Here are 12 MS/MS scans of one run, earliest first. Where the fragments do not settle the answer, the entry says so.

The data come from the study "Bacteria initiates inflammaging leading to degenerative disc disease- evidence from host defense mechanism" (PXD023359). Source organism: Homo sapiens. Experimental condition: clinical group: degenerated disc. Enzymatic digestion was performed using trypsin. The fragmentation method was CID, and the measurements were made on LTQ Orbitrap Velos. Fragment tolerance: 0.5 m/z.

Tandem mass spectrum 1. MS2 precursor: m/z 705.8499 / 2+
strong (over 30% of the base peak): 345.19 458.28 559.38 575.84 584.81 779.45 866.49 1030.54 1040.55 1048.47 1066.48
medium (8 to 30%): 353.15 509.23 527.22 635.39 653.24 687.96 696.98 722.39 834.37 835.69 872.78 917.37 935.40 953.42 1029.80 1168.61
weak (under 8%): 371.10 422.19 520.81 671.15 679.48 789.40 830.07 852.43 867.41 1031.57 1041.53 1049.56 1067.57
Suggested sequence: EIQC[+71.0371]SGYTLPTK
Confidence in the match: 0.90
PTMs: propionamide on C4 | Precursor error: -0.6 ppm | Backbone bonds with an ion: 8 of 11 | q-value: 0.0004
Marked peaks: 345.19 y3; 1040.55 y9; 584.81 y10²⁺; 866.49 y8; 779.45 y7; 1066.48 b9; 1048.47 b9-H2O; 559.38 y5; 458.28 y4; 353.15 b3-H2O; 935.40 b8-H2O; 527.22 b4-H2O; 834.37 b7-H2O; 1168.61 y10; 696.98 precursor-H2O²⁺; 722.39 y6; 953.42 b8; 671.15 b6-H2O; 852.43 b7; 1041.53 y9 iso1; 371.10 b3; 520.81 y9²⁺; 1067.57 b9 iso1; 867.41 y8 iso1

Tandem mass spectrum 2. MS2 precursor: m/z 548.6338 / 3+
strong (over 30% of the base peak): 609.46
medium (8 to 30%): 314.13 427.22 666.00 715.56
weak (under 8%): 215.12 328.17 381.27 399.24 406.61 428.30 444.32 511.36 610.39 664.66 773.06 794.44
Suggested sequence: VDVIPVNLPGE[+14.0157]HGQR
Confidence in the match: 0.85
PTMs: methylation on E11 | Precursor error: +0.3 ppm | Backbone bonds with an ion: 5 of 14
Marked peaks: 609.46 y11²⁺; 715.56 y13²⁺; 666.00 y12²⁺; 314.13 b3; 427.22 b4; 399.24 a4; 406.61 y11³⁺; 773.06 y14²⁺; 794.44 y7; 215.12 b2; 428.30 b4 iso1

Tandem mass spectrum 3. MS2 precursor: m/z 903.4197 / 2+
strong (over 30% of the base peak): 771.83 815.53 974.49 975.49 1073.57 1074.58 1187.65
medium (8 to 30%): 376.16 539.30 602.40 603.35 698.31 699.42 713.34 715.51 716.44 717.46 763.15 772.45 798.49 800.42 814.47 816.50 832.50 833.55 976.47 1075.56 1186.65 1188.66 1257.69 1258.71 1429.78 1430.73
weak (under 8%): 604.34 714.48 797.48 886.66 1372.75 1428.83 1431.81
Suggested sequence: TYLGNALVC[+71.0371]TC[+57.0215]YGGSR
Confidence in the match: 0.90
PTMs: propionamide on C9 and carbamidomethylation on C11 | Precursor error: +0.7 ppm | Backbone bonds with an ion: 10 of 15 | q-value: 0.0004
Marked peaks: 974.49 y8; 1073.57 y9; 815.53 b8-NH3; 771.83 y14²⁺; 814.47 b8-H2O; 1186.65 y10; 816.50 b8-NH3 iso1; 716.44 b7-NH3; 715.51 b7-H2O; 603.35 b6-NH3; 699.42 y6; 832.50 b8; 539.30 y5; 800.42 y7; 602.40 b6-H2O; 376.16 y4; 1257.69 y11; 604.34 b6-NH3 iso1; 1428.83 y13

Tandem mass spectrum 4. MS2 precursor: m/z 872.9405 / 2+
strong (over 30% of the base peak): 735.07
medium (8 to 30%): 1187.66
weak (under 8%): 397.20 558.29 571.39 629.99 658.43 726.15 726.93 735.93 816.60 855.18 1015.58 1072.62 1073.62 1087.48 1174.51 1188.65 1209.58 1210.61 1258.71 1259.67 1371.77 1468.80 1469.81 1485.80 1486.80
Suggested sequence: LYPIAN[+0.9840]GNN[+0.9840]QSPVDIK
Confidence in the match: 0.35
Could also be: LYPIAN[+0.9840]GN[+0.9840]NQSPVDIK 0.35; LYPIAN[+0.9840]GNNQ[+0.9840]SPVDIK 0.25
Marked peaks, assuming the first: 735.07 y14²⁺; 1187.66 y11; 726.15 y14-H2O²⁺; 1258.71 y12; 1188.65 y11 iso1; 1072.62 y10; 1259.67 y12 iso1; 571.39 y5; 629.99 y12²⁺; 658.43 y6; 558.29 b5; 1174.51 b11; 1485.80 b14; 1073.62 y10 iso1; 1486.80 b14 iso1; 1087.48 b10

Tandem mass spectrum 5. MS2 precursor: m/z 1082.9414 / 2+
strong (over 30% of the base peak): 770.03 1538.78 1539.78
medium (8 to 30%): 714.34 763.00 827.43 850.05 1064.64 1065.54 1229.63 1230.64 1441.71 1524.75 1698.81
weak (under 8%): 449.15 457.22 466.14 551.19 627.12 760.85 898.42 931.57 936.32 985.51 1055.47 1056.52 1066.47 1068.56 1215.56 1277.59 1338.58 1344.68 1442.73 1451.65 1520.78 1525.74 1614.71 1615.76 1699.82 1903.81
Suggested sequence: unknown

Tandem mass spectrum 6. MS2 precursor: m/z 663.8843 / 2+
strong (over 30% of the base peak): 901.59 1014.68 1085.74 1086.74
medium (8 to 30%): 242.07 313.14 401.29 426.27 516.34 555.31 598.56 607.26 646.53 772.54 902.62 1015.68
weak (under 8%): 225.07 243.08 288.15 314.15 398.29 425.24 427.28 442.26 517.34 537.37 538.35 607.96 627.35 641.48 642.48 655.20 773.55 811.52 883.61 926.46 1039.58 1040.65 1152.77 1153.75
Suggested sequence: IQAIELE[+14.0157]DLLR
Confidence in the match: 0.90
PTMs: methylation on E7 | Precursor error: -1.1 ppm | Backbone bonds with an ion: 9 of 10 | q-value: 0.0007
Marked peaks: 1085.74 y9; 901.59 y7; 1086.74 y9 iso1; 1014.68 y8; 772.54 y6; 313.14 b3; 902.62 y7 iso1; 242.07 b2; 516.34 y4; 401.29 y3; 1015.68 y8 iso1; 607.26 y10²⁺; 598.56 y10-H2O²⁺; 555.31 b5; 426.27 b4; 773.55 y6 iso1; 398.29 a4; 811.52 b7; 1039.58 b9; 225.07 b2-NH3; 1152.77 b10; 288.15 y2; 926.46 b8; 641.48 y5-H2O; 427.28 b4 iso1; 538.35 b5-NH3; 1153.75 b10 iso1; 537.37 b5-H2O; 883.61 y7-H2O; 517.34 y4 iso1; 1040.65 b9 iso1

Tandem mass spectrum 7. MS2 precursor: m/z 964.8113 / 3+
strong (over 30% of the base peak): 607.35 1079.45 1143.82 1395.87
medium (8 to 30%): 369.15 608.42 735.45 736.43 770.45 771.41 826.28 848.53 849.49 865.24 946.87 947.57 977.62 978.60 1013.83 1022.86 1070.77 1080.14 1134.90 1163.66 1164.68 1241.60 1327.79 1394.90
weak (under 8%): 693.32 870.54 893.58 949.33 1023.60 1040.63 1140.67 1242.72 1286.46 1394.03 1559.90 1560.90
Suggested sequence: KASYSGVSLFSNPVQYWEIQ[+0.9840]PSTFR
Confidence in the match: 0.65
Could also be: KASYSGVSLFSNPVQ[+0.9840]YWEIQPSTFR 0.10; KASYSGVSLFSN[+0.9840]PVQYWEIQPSTFR 0.05
Marked peaks, assuming the first: 1143.82 b20²⁺; 607.35 y5; 1079.45 b19²⁺; 1022.86 b18²⁺; 736.43 y6; 849.49 y7; 1164.68 y9; 608.42 y5 iso1; 978.60 y8; 865.24 b16²⁺; 1241.60 b12; 826.28 y13²⁺; 1327.79 y10; 1013.83 b18-H2O²⁺; 693.32 b7; 893.58 b9; 1023.60 b10-NH3; 1242.72 b12 iso1; 1286.46 b23²⁺; 1040.63 b10

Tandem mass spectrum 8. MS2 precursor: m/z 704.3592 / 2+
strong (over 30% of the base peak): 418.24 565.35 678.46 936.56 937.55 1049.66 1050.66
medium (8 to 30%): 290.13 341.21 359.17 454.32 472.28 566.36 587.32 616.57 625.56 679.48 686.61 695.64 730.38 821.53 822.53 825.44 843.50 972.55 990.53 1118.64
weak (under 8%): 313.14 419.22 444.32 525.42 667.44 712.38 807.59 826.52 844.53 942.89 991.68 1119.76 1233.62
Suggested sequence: ASSIIDE[+14.0157]LFQDR
Confidence in the match: 0.90
PTMs: methylation on E7 | Precursor error: -0.2 ppm | Backbone bonds with an ion: 9 of 11 | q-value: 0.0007
Marked peaks: 936.56 y7; 565.35 y4; 1049.66 y8; 937.55 y7 iso1; 1050.66 y8 iso1; 678.46 y5; 418.24 y3; 821.53 y6; 843.50 b8; 616.57 y10-H2O²⁺; 825.44 b8-H2O; 695.64 precursor-H2O²⁺; 566.36 y4 iso1; 625.56 y10²⁺; 341.21 b4-H2O; 472.28 b5; 990.53 b9; 290.13 y2; 679.48 y5 iso1; 822.53 y6 iso1; 1118.64 b10; 730.38 b7; 454.32 b5-H2O; 972.55 b9-H2O; 587.32 b6; 359.17 b4; 844.53 b8 iso1; 712.38 b7-H2O; 444.32 a5; 1119.76 b10 iso1; 991.68 b9 iso1; 419.22 y3 iso1; 525.42 y8²⁺; 1233.62 b11

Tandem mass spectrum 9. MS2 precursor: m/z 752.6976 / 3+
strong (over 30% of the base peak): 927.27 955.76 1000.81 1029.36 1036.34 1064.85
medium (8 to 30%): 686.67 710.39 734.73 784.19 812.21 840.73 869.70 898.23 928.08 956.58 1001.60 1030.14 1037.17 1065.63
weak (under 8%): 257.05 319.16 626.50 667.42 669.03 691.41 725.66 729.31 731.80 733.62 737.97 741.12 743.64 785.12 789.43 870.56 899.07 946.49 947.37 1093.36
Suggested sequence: [+57.0215]-AGAFDDLTELTYLYLDHNK
Confidence in the match: 0.40
Could also be: AGAFDDLTE[+57.0215]LTYLYLDHNK 0.15; AGAFD[+57.0215]DLTELTYLYLDHNK 0.05; AGAFDD[+57.0215]LTELTYLYLDHNK 0.05
Marked peaks, assuming the first: 1000.81 y16²⁺; 1036.34 y17²⁺; 927.27 y15²⁺; 1064.85 y18²⁺; 869.70 y14²⁺; 710.39 y18³⁺; 734.73 b13²⁺; 812.21 y13²⁺; 789.43 y6; 667.42 y16³⁺; 729.31 b7-H2O; 257.05 b3; 669.03 b12-H2O²⁺; 626.50 y5

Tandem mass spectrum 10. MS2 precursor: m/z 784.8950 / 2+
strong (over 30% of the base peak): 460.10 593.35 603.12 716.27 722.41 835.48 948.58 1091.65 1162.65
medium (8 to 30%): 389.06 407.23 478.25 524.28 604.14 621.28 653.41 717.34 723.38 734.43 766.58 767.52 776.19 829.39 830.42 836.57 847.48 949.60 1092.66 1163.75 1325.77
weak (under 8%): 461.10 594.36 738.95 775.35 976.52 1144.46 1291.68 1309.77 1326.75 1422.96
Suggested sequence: ENYAE[+14.0157]LLEDAFLK
Confidence in the match: 0.90
PTMs: methylation on E5 | Precursor error: -1.0 ppm | Backbone bonds with an ion: 8 of 12 | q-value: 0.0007
Marked peaks: 835.48 y7; 948.58 y8; 722.41 y6; 1091.65 y9; 716.27 b6-H2O; 1162.65 y10; 593.35 y5; 949.60 y8 iso1; 836.57 y7 iso1; 389.06 b3-H2O; 1092.66 y9 iso1; 723.38 y6 iso1; 1325.77 y11; 829.39 b7-H2O; 1163.75 y10 iso1; 407.23 b3 or y3; 621.28 b5; 734.43 b6; 478.25 b4 or y4; 847.48 b7; 776.19 precursor-H2O²⁺; 976.52 b8; 594.36 y5 iso1; 1309.77 b11; 1326.75 y11 iso1; 1291.68 b11-H2O; 1144.46 b10-H2O

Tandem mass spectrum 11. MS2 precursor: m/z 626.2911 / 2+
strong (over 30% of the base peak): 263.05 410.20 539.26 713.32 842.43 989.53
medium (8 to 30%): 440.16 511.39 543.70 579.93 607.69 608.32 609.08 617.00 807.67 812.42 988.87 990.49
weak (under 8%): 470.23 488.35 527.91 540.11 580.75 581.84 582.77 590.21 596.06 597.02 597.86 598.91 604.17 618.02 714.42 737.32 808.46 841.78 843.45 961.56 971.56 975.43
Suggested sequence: LYYVC[+71.0371]EFPF
Confidence in the match: 0.70
Marked peaks: 989.53 b7; 713.32 y5; 842.43 b6; 263.05 y2; 539.26 y4; 410.20 y3; 440.16 b3; 990.49 b7 iso1; 511.39 a4; 812.42 y6; 714.42 y5 iso1; 843.45 b6 iso1; 975.43 y7; 540.11 y4 iso1; 971.56 b7-H2O

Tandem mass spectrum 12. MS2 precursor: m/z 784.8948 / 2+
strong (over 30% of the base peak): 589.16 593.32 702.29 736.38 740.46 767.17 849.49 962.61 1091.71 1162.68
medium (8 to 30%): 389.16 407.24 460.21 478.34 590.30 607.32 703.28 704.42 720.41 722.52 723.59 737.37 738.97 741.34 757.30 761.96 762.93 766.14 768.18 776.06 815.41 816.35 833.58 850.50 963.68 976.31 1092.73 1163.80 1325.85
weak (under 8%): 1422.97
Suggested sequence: unassigned